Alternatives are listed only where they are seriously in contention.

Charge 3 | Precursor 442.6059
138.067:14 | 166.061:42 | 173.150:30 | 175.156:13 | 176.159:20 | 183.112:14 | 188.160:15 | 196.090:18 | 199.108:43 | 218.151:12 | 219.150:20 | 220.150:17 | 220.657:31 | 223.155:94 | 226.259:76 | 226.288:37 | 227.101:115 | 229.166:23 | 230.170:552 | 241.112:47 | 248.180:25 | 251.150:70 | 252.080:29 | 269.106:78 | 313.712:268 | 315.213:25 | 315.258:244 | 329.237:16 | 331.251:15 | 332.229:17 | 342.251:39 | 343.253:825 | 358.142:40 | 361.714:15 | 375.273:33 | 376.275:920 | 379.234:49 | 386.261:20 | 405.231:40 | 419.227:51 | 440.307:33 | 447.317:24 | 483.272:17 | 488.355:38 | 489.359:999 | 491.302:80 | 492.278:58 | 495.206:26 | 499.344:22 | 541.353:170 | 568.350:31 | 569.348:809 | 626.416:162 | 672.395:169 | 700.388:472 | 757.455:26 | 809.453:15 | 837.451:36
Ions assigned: 199.108 internal-PE-CO | 223.155 internal-HL-CO | 227.101 internal-PE | 230.170 cleaved tag | 241.112 internal-MH-CO | 251.150 internal-HL | 269.106 internal-MH | 313.712 y3++ | 315.258 a1 | 343.253 b1 | 358.142 internal-PEM | 376.275 y1 | 379.234 y4++ | 419.227 b5++ | 440.307 b2 | 483.272 y6-H2O++ | 489.359 y2 | 492.278 y6++ | 541.353 a3 | 569.348 b3 | 626.416 y3 | 672.395 a4 | 700.388 b4 | 757.455 y4 | 809.453 a5 | 837.451 b5
ID: [TMT6plex]-IPEMHLK[TMT6plex] (99%)
Mods: a TMT 6/10/11-plex tag on the N-terminus and a TMT 6/10/11-plex tag on K7
Chemical formula: C55[13C]8H106N12[15N]2O14S
Calculated mass: 1324.7943 Da
Error: +1.2 ppm
Source protein: Neuroblast differentiation-associated protein AHNAK (AHNAK, Q09666)
Protein positions: 3735-3741
Observed mass: 1324.796 Da
Residues whose order the peaks leave open: none

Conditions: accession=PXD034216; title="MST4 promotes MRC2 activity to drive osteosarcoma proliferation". The biological source of the sample is Homo sapiens. Sample conditions: strain: SaOS-2; material: osteosarcoma cells; tmt mix: MST4 overexpression and empty vector control, three replicates each. Enzymatic digestion was performed using trypsin. Fragmentation was carried out by HCD, with Orbitrap Fusion as the instrument.